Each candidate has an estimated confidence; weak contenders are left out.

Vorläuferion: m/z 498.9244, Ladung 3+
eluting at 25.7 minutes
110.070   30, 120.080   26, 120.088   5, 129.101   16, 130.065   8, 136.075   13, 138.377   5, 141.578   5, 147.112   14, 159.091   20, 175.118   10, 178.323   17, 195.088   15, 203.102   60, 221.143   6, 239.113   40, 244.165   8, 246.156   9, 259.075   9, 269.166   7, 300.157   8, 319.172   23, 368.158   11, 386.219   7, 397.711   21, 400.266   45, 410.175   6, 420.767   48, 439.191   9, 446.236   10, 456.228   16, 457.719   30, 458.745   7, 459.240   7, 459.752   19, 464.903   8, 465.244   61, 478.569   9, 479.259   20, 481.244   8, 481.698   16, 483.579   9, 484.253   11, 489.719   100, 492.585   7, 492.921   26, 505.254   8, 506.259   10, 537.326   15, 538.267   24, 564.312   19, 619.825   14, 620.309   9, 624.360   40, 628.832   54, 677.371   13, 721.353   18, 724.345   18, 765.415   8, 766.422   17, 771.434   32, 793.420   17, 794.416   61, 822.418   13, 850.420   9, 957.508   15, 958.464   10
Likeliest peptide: THEAVWFSHPRK
Probability: 99%
Other contenders: none
Formula: C69H99N21O17 | Cleavages seen: 10 of 11 | Protein match: FGENESH: predicted gene_6.216 protein (FGENESH: predicted gene_6.216, A0A061B553) | Position in protein: 2-13 | Taxon: Rhodotorula toruloides | Measured neutral mass: 1493.751 Da | Stretches of unproven order: P10-R11
Explained peaks: y11(3+) = 465.244 | y10(2+) = 628.832 | y3 = 400.266 | y5 = 624.360 | b2 = 239.113 | y6 = 771.434 | imm. H = 110.070 | imm. F = 120.080 | prec-H2O(3+) = 492.921 | b5 = 538.267 | imm. W = 159.091 | y7(2+) = 479.259 | y9(2+) = 564.312 | b6 = 724.345 | y1-H2O = 129.101 | y4 = 537.326 | y7 = 957.508 | y10-H2O(2+) = 619.825 | y1 = 147.112 | b3 = 368.158 | b4 = 439.191 | int EAV = 300.157 | y4(2+) = 269.166 | y6(2+) = 386.219

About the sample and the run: Species listed for the study: Yarrowia lipolytica and Rhodotorula toruloides. The sample: strain: IFO0880; material: cells; method: label-free data-dependent acquisition, Orbitrap Fusion Lumos. Protein cleavage by trypsin. These are HCD spectra.